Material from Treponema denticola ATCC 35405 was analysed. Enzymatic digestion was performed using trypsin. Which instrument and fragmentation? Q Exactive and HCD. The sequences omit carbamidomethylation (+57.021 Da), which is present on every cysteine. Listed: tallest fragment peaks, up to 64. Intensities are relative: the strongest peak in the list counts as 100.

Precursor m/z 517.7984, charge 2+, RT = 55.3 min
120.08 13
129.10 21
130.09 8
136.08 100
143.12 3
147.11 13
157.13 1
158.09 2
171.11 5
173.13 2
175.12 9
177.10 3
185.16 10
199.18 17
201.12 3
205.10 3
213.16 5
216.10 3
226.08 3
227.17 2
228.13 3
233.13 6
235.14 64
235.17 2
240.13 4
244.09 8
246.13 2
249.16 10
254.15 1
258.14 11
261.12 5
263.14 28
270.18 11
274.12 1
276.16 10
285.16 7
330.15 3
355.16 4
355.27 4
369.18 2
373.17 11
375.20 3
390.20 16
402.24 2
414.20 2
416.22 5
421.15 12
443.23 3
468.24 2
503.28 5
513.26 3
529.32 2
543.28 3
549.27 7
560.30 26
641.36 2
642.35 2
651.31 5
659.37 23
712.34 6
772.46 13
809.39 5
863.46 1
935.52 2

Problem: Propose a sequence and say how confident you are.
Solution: VYIVGLNEK, 99%

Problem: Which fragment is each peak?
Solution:
147.11 y1
276.16 y2
390.20 y3
503.28 y4
560.30 y5
659.37 y6
772.46 y7
935.52 y8
263.14 b2
129.10 y1-H2O
130.09 y1-NH3
258.14 y2-H2O
373.17 y3-NH3
543.28 y5-NH3
641.36 y6-H2O
642.35 y6-NH3
235.14 a2
143.12 internal-GL-CO
171.11 internal-GL
185.16 internal-IV-CO
213.16 internal-IV
216.10 internal-NE-CO
226.08 internal-NE-H2O
228.13 internal-LN
244.09 internal-NE
270.18 internal-IVG
285.16 internal-GLN
414.20 internal-GLNE
136.08 Y immonium

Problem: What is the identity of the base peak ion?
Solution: You are looking at Y immonium at m/z 136.08, which corresponds to the immonium ion of tyrosine.

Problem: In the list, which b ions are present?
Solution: b2.

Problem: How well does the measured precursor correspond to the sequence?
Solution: Error in ppm: +1.4 (calculated m/z 517.7977).

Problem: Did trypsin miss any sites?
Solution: No missed cleavages.